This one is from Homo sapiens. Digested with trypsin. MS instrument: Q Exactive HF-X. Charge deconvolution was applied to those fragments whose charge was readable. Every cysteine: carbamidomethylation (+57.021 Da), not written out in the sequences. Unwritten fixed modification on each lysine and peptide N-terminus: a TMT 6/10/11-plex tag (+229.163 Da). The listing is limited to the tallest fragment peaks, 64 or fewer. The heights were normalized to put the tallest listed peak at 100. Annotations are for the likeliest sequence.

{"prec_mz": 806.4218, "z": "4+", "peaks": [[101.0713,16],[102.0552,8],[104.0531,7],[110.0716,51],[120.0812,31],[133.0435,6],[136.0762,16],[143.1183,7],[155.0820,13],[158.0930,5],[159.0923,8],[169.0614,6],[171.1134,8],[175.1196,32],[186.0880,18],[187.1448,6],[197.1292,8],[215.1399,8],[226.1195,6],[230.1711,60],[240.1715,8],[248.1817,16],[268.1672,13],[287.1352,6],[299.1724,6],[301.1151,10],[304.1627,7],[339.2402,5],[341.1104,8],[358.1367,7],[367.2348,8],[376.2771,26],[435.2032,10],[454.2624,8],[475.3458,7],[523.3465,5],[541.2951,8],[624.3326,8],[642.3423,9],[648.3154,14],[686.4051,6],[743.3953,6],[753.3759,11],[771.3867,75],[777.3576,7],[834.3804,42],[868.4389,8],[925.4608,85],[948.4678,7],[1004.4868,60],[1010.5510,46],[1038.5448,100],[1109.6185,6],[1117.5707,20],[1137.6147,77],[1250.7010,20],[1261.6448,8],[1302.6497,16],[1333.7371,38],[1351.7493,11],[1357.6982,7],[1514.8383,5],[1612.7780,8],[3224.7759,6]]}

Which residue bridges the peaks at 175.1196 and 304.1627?
The separation is 129.0431, consistent with glutamate (E) at residue mass 129.0426.

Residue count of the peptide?
Number of residues: 29.

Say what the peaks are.
b8+ = 1038.54 | b7+ = 925.46 | b9+ = 1137.61 | b5+ = 771.39 | tag ion = 230.17 | y9+ = 1004.49 | H immonium = 110.07 | a8+ = 1010.55 | y7+ = 834.38 | b11-H2O+ = 1333.74 | y1+ = 175.12 | b10+ = 1250.70 | y10+ = 1117.57 | int(GQ) = 186.09 | y12+ = 1302.65 | Q immonium = 101.07 | y5+ = 648.32 | int(PGL) = 268.17 | int(PG) = 155.08 | b5-H2O+ = 753.38 | b11+ = 1351.75 | int(QGD) = 301.12 | y3+ = 435.20 | b4+ = 642.34 | int(LT) = 215.14 | b3+ = 541.30 | int(LT-H2O) = 197.13 | E immonium = 102.06 | b4-H2O+ = 624.33 | b6+ = 868.44 | b2+ = 454.26 | int(PGLV) = 367.23 | int(GL) = 171.11 | y6+ = 777.36 | int(GL-CO) = 143.12 | M immonium = 104.05 | int(GQGD) = 358.14 | y2+ = 304.16 | int(LT-CO) = 187.14 | a9+ = 1109.62 | y2-NH3+ = 287.14 | a5+ = 743.40 | int(LGQ) = 299.17 | y1-NH3+ = 158.09

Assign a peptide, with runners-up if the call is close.
SHSTEPGLVLTLGQGDVGQLGLGENVMER
ID confidence: 99%

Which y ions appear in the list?
y1, y2, y3, y5, y6, y7, y9, y10 and y12.

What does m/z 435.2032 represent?
The peak at m/z 435.2032 comes from y3+, that is, the last 3 residues (MER), charge 1+.

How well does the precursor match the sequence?
Compared with the calculated m/z (806.4211), the error amounts to +0.9 ppm.